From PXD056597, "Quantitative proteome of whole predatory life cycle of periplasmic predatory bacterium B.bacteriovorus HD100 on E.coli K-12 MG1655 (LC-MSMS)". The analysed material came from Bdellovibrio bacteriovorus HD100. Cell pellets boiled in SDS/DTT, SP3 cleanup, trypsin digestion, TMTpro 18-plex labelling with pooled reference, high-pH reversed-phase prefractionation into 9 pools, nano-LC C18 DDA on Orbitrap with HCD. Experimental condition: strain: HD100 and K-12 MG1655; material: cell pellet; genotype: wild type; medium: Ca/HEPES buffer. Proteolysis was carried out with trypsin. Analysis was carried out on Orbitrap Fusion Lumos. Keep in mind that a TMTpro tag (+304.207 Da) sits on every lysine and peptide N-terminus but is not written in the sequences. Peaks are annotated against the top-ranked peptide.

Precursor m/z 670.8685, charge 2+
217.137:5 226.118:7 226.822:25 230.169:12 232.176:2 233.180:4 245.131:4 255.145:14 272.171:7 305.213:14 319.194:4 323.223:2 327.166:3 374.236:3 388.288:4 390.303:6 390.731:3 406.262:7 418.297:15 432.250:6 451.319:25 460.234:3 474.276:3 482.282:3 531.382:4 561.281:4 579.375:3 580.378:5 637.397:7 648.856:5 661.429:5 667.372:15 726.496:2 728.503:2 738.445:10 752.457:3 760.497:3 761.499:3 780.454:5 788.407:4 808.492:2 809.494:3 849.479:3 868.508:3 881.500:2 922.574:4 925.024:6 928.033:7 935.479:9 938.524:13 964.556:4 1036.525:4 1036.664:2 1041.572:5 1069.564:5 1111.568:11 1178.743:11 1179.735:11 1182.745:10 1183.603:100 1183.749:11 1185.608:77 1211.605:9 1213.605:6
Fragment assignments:
667.372: b3
255.145: y2-NH3
305.213: cleaved tag
938.524: b6
935.479: y8
272.171: y2
406.262: b1
1069.564: b7
780.454: b4
1041.572: a7
561.281: y5
788.407: y7
752.457: a4
460.234: y4
881.500: b5
Best hit: TFNITGMPR (almost certain, 99%)
Modified residues: only the fixed ones
Elemental formula: C53[13C]7H98N14[15N]2O16S
Calculated mass: 1339.7243 Da
Precursor mass error: -1.4 ppm
Share of listed intensity explained: 19%
Bonds covered: 7 of 8
Taxon: Bdellovibrio bacteriovorus
Observed mass: 1339.722 Da
Residues whose order the peaks leave open: P8-R9